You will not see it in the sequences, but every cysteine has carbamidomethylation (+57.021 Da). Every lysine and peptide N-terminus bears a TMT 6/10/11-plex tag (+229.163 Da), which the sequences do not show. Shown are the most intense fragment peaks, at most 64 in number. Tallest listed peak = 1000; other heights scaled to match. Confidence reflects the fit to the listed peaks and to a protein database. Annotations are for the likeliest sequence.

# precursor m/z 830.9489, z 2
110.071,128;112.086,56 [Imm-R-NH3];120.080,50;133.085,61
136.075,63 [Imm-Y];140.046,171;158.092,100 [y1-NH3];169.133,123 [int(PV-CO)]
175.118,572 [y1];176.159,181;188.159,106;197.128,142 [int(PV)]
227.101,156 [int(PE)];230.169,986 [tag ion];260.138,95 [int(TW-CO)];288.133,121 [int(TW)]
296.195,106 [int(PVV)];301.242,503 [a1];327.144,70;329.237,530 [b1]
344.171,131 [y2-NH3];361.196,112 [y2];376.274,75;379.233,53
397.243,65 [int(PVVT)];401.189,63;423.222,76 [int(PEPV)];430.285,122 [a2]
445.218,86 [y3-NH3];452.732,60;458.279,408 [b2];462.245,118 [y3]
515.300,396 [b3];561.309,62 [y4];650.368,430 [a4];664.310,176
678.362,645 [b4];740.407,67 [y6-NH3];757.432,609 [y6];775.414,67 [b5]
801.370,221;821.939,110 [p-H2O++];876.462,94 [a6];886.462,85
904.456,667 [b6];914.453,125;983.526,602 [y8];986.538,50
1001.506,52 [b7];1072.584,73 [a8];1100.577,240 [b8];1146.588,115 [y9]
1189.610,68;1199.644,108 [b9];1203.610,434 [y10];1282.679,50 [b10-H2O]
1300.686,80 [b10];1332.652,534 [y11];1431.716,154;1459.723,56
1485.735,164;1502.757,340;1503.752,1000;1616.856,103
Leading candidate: VEGYPEPVVTWR
Est. probability: 0.99
Mods: only the fixed ones; Calculated monoisotopic mass: 1659.8823 Da; Error: +0.5 ppm; Share of listed intensity explained: 74%; Cleavages seen: 11 of 11; Source protein: Uncharacterized protein (NEMVEDRAFT_v1g213259, A7SJL2); Protein's organism: Nematostella vectensis; Neutral mass: 1659.883 Da; Residues the ladder does not order: none

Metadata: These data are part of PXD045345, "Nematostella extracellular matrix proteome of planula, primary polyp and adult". Sample species: Nematostella vectensis. Recorded for this sample: material: decellularized mesoglea (extracellular matrix). The protease used was trypsin. MS instrument: Q Exactive.